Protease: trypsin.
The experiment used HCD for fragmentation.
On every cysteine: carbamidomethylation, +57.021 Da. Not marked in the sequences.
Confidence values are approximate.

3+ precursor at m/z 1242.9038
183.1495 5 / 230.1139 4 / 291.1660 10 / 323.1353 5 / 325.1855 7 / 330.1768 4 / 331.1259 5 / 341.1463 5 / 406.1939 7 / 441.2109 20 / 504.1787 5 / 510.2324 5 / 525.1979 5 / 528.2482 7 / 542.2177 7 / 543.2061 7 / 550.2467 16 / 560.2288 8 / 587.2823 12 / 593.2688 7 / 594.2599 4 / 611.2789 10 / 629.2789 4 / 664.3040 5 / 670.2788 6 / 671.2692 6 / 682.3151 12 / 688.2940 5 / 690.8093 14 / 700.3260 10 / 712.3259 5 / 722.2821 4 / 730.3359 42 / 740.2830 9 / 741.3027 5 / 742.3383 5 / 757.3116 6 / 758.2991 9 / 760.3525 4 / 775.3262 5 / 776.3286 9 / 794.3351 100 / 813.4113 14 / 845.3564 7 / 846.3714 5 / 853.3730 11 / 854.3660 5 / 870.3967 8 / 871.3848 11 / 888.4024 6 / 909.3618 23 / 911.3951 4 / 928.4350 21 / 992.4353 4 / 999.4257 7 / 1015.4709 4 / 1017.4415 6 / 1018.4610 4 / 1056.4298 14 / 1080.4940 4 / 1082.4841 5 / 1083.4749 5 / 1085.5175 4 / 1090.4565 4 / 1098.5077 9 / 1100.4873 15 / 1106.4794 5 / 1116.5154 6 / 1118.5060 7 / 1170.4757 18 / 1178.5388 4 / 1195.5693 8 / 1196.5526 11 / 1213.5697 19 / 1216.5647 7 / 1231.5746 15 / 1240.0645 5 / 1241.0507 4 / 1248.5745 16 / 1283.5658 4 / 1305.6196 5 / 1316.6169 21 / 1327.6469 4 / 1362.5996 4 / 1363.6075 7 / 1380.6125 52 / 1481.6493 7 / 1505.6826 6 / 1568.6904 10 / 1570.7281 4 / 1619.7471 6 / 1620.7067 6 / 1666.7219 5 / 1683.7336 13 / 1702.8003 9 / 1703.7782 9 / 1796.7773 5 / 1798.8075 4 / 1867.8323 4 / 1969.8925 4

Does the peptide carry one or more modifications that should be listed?
Affirmative: oxidation on M30.

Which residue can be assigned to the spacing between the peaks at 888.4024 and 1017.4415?
That is a gap of 129.0391, so it matches glutamate (E) (residue mass 129.0426).

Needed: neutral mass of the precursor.
That works out to 3725.690 Da: (m/z − 1.00728) × 3.

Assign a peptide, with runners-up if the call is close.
{"QTQSDQSIETLPTGGQSTAIDSTPLNFDPM[+15.9949]GSDSGK": "99%"}

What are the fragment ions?
230.1139 b2 | 291.1660 y3 | 325.1855 int PLN | 330.1768 a3 | 331.1259 int QSD | 341.1463 b3-NH3 | 406.1939 y4 | 441.2109 int PTGGQ | 504.1787 int PM[+15.9949]GSD | 542.2177 b5-H2O | 543.2061 b5-NH3 | 550.2467 y6 | 560.2288 b5 | 587.2823 int PLNFD | 670.2788 b6-H2O | 671.2692 b6-NH3 | 688.2940 b6 | 690.8093 y13++ | 730.3359 y8-CH4SO | 757.3116 b7-H2O | 758.2991 b7-NH3 | 775.3262 b7 | 776.3286 y8-H2O | 794.3351 y8 | 870.3967 b8-H2O | 871.3848 b8-NH3 | 888.4024 b8 | 909.3618 y9 | 992.4353 y10-CH4SO | 999.4257 b9-H2O | 1017.4415 b9 | 1056.4298 y10 | 1083.4749 y21-H2O++ | 1100.4873 b10-H2O | 1106.4794 y11-CH4SO | 1118.5060 b10 | 1170.4757 y11 | 1213.5697 b11-H2O | 1216.5647 y25-CH4SO++ | 1231.5746 b11 | 1240.0645 y25-NH3++ | 1248.5745 y25++ | 1283.5658 y12 | 1316.6169 y13-CH4SO | 1362.5996 y13-H2O | 1363.6075 y13-NH3 | 1380.6125 y13 | 1481.6493 y14 | 1568.6904 y15 | 1666.7219 y16-NH3 | 1683.7336 y16 | 1796.7773 y17 | 1867.8323 y18

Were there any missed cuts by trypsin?
None present.

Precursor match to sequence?
Computed m/z 1242.9023, giving +1.2 ppm error.